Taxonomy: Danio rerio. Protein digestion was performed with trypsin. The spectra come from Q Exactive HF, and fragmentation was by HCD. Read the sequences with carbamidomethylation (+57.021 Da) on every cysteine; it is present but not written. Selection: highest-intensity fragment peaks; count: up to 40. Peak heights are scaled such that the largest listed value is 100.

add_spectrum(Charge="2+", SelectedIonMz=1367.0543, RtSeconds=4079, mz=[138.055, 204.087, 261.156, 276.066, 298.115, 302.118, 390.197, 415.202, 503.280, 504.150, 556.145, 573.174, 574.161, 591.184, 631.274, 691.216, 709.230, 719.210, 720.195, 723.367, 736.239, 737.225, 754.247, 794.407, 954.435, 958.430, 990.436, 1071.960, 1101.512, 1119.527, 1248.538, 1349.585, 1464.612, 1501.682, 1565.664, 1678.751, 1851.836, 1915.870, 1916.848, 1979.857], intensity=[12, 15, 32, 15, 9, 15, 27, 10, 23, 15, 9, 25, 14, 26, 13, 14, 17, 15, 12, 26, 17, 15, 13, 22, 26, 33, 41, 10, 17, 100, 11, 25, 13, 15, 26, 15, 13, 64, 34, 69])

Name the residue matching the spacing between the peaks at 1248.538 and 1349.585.
The spacing comes out at 101.047. That corresponds to threonine (T), residue mass 101.048.

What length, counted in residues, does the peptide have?
A total of 24 residues.

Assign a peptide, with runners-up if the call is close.
DCNNSYPGM(+15.99)ITDTM(+15.99)FCAGYLEGGK
Certainty: very strong, 98%

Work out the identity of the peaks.
y3 at 261.156 | b2 at 276.066 | internal PGM(+15.99) at 302.118 | y4 at 390.197 | internal PGM(+15.99)I at 415.202 | y5 at 503.280 | b4 at 504.150 | b5-H2O at 573.174 | b5-NH3 at 574.161 | b5 at 591.184 | internal PGM(+15.99)ITD at 631.274 | y7 at 723.367 | b6-H2O at 736.239 | b6-NH3 at 737.225 | b6 at 754.247 | y8 at 794.407 | y9 at 954.435 | y18-CH4SO²⁺ at 958.430 | y18²⁺ at 990.436 | y19²⁺ at 1071.960 | y10 at 1101.512 | y11 at 1248.538 | y12 at 1349.585 | y13 at 1464.612 | y14 at 1565.664 | y15 at 1678.751 | y18-CH4SO at 1915.870 | y18 at 1979.857

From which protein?
trypsin (prss59.1, F1R894), residues 166 to 189.

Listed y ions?
y3, y4, y5, y7, y8, y9, y10, y11, y12, y13, y14, y15, y18 and y19.